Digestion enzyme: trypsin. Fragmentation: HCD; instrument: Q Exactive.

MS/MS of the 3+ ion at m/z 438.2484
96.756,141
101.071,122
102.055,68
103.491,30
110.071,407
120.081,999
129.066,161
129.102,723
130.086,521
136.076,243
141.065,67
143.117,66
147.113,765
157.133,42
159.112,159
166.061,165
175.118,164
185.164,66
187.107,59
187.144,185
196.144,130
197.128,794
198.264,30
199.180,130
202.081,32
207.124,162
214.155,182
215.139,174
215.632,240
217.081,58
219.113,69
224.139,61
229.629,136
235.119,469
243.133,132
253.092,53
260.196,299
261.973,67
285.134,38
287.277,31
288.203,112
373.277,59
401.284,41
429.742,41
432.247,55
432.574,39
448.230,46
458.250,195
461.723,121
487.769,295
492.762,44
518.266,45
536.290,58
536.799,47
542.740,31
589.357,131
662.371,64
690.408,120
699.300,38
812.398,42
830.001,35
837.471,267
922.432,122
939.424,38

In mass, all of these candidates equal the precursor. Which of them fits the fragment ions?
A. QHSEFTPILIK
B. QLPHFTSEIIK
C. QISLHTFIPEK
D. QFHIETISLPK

B. b and y ions with a match: 4 for A, 9 for B, 3 for C and 1 for D.

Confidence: confident
Ions assigned: 101.071 -> a1+, 102.055 -> E immonium, 110.071 -> H immonium, 120.081 -> F immonium, 129.102 -> y1-H2O+, 130.086 -> y1-NH3+, 147.113 -> y1+, 187.144 -> y3++, 207.124 -> int. PH-CO, 214.155 -> a2+, 215.139 -> int. EI-CO, 217.081 -> int. SE, 224.139 -> b2-H2O+, 229.629 -> b4-H2O++, 235.119 -> int. PH, 243.133 -> int. EI, 260.196 -> y2+, 285.134 -> int. HF, 373.277 -> y3+, 432.247 -> precursor-H2O+++, 432.574 -> precursor-NH3+++, 458.250 -> b4-H2O+, 461.723 -> b8-H2O++, 487.769 -> y8++, 518.266 -> b9-H2O++, 536.290 -> y9++, 589.357 -> y5+, 690.408 -> y6+, 837.471 -> y7+, 922.432 -> b8-H2O+